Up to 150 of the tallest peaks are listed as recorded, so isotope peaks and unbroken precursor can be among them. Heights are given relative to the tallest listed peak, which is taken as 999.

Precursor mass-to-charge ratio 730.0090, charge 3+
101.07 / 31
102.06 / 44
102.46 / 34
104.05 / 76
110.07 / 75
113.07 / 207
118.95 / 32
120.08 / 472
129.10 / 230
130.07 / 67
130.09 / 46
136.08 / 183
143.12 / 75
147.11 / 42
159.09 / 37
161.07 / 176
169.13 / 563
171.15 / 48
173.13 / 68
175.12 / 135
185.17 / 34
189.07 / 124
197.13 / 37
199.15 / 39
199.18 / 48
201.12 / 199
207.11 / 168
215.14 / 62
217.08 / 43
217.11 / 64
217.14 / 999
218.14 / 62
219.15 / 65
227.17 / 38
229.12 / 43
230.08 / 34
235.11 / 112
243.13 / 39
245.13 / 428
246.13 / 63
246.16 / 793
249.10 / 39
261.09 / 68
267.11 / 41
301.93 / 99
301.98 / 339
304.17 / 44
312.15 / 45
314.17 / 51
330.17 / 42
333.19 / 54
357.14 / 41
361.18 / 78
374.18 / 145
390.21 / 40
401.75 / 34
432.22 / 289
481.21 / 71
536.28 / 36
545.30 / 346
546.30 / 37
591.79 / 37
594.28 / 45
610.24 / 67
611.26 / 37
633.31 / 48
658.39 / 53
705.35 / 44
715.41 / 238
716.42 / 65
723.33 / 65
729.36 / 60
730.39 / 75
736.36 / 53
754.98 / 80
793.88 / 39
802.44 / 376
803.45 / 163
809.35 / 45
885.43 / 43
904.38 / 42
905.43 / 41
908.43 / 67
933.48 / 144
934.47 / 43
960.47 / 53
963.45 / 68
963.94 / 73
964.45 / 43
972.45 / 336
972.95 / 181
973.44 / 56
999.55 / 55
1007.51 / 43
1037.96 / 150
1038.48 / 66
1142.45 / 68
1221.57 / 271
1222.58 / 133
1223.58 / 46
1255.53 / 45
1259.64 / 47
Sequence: IMEIDDHIGC[Carbamidomethyl]AMSGLIADAR
Posterior probability: 0.99
Close rivals: none found
PTMs: carbamidomethylation on C10; Chemical formula: C90H150N26O31S3; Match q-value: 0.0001
Assigned peaks: a2 at 217.14 | y2 at 246.16 | b2 at 245.13 | y8 at 802.44 | y5 at 545.30 | y18(2+) at 972.45 | y4 at 432.22 | y12 at 1221.57 | y7 at 715.41 | internal ID-28 at 201.12 | y18(2+) 13C at 972.95 | y8 13C at 803.45 | y19(2+) at 1037.96 | b3 at 374.18 | y9 at 933.48 | y1 at 175.12 | y12 13C at 1222.58 | y3 at 361.18 | immonium M at 104.05 | immonium H at 110.07 | y18-18(2+) 13C at 963.94 | internal IDDH at 481.21 | y18-18(2+) at 963.45 | internal ME at 261.09 | y7 13C at 716.42 | internal EI-28 at 215.14 | a2 13C at 218.14 | y6 at 658.39 | y14(2+) at 736.36 | internal LI-28 at 199.18 | y12 13C2 at 1223.58 | b11 at 1255.53 | immonium E at 102.06 | y18-18(2+) 13C2 at 964.45 | y9 13C at 934.47 | internal ID at 229.12 | b17-18(2+) at 905.43 | internal EI at 243.13 | y15(2+) at 793.88 | internal LI at 227.17

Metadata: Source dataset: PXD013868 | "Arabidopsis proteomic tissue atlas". organism=Arabidopsis thaliana. Sample details: strain: Columbia-0; genotype: wild type. The peptides come from proteins digested with trypsin. Mass spectrometer Q Exactive HF, fragmentation HCD.